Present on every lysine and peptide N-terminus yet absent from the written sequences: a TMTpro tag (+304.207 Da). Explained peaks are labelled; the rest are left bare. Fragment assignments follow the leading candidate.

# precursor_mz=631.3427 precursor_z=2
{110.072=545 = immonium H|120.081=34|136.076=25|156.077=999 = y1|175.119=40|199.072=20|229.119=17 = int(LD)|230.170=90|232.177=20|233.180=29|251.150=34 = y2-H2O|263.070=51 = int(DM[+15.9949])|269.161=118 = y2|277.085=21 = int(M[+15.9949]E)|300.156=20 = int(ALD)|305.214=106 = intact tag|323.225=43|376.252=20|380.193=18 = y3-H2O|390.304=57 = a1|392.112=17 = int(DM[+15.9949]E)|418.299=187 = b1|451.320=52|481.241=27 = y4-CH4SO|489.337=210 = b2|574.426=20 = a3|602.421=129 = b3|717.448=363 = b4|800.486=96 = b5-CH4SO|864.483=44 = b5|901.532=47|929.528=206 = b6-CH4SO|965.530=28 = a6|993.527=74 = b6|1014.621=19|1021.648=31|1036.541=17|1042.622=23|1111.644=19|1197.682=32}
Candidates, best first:
#1 LALDM[+15.9949]EIH (99%)
Chemical formula: C49[13C]7H93N11[15N]2O17S; Calculated monoisotopic mass: 1260.6709 Da; Matched intensity: 86%; Protein: Prelamin-A/C (LMNA, P02545); Location: 367-374; Organism: Homo sapiens; Neutral mass: 1260.671 Da; Specificity: one end was not made by the enzyme; Residues whose order the peaks leave open: none

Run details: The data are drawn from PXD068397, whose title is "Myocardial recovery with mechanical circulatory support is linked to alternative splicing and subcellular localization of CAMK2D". Origin (species): Homo sapiens. Digestion enzyme: trypsin. Instrument = Q Exactive HF-X. Note that fragments of known charge are reported as if singly charged.